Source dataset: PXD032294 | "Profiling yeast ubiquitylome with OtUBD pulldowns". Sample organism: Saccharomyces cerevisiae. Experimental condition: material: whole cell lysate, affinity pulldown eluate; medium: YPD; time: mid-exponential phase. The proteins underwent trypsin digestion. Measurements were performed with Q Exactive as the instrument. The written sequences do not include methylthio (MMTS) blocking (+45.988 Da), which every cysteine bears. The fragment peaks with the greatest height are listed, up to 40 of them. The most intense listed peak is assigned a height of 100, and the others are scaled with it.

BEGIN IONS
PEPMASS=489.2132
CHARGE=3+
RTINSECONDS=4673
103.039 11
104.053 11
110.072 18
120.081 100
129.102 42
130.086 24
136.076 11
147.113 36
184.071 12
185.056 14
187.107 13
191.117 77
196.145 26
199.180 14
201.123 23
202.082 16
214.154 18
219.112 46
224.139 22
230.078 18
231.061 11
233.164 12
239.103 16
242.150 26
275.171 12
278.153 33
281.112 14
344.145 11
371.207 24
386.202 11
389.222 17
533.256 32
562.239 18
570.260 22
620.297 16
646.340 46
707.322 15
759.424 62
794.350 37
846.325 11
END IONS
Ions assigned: 147.11 y1+ | 278.15 y2+ | 570.26 y4+ | 707.32 y5+ | 794.35 y6+ | 562.24 y9++ | 230.08 b2+ | 129.10 y1-H2O+ | 130.09 y1-NH3+ | 202.08 a2+ | 344.15 int DLD | 104.05 imm. M | 110.07 imm. H | 136.08 imm. Y
Proposed peptides:
* NDLDDVSHYEMK | 99%
Elemental formula: C61H92N16O24S
Monoisotopic mass: 1464.6191 Da
Mass error: -0.9 ppm
Intensity explained: 31%
Backbone bonds with an ion: 7 of 11
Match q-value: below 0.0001
Protein's organism: Saccharomyces cerevisiae
Observed mass: 1464.618 Da
Order not shown by the fragments: N1-D2, D4-V6, Y9-E10